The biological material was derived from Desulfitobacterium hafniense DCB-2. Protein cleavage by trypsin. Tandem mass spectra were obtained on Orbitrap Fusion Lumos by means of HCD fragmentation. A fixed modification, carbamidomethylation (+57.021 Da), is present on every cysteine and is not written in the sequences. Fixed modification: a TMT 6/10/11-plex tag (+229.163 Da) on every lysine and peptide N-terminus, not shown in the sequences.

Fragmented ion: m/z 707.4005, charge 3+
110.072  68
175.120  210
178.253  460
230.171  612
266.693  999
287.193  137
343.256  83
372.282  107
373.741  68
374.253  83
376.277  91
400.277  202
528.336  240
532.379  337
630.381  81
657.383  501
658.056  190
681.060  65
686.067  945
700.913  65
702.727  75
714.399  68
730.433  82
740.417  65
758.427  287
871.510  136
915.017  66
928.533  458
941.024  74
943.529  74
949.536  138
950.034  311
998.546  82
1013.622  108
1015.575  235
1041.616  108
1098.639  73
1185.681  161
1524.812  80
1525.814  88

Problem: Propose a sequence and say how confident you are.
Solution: GLQETLGIGM[+15.9949]EVDKR
Reliability: 0.99

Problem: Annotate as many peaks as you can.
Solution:
y1: 175.120
tag ion: 230.171
y2++: 266.693
b1: 287.193
a2: 372.282
y4++: 373.741
b2: 400.277
b3: 528.336
y2: 532.379
y3-NH3: 630.381
b4: 657.383
p-CH4SO+++: 686.067
a5: 730.433
b5-H2O: 740.417
b5: 758.427
b6: 871.510
b7: 928.533
a8: 1013.622
y7-CH4SO: 1015.575
b8: 1041.616
b9: 1098.639
y9-CH4SO: 1185.681
b13-CH4SO: 1524.812
b13-CH4SO 13C: 1525.814

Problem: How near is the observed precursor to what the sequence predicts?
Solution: The m/z should be 707.3977 in theory, so the error is +4.0 ppm.